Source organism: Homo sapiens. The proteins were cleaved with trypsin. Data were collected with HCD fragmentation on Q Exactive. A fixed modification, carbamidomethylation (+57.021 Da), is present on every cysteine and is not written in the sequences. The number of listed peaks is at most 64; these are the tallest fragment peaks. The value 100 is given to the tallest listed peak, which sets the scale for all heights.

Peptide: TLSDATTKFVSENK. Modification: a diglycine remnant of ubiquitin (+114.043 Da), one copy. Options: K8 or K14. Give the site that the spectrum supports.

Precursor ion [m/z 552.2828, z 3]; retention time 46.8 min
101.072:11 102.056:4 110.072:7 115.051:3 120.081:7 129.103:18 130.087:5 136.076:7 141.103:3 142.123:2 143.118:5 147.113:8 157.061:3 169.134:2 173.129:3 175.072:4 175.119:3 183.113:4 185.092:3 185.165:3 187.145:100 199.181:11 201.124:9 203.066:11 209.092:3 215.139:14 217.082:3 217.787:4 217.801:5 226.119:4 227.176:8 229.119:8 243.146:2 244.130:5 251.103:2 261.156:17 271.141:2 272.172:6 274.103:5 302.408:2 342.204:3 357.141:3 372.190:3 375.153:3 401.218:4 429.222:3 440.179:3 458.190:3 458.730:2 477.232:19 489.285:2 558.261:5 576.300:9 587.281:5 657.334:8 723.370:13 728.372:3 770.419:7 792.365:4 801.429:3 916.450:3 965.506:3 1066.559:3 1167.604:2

The site that agrees with y1 at 147.113, y4 at 477.232 and y6 at 723.370 is K8 and not K14. K8 is the site: TLSDATTK[GG]FVSENK.

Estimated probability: 99%
Fragment annotation: 102.06: imm(E); 120.08: imm(F); 129.10: y1-18; 130.09: y1-17; 147.11: y1; 173.13: internal LS-28; 175.07: internal SD-28; 183.11: internal LS-18; 187.15: a2; 201.12: internal LS; 203.07: internal SD; 215.14: b2; 217.08: internal SE; 243.15: y2-18; 244.13: y2-17; 261.16: y2; 274.10: internal SDA; 372.19: y3-18; 375.15: internal SDAT; 477.23: y4; 489.29: internal K[GG]FV; 576.30: y5; 723.37: y6; 965.51: y7; 1066.56: y8; 1167.60: y9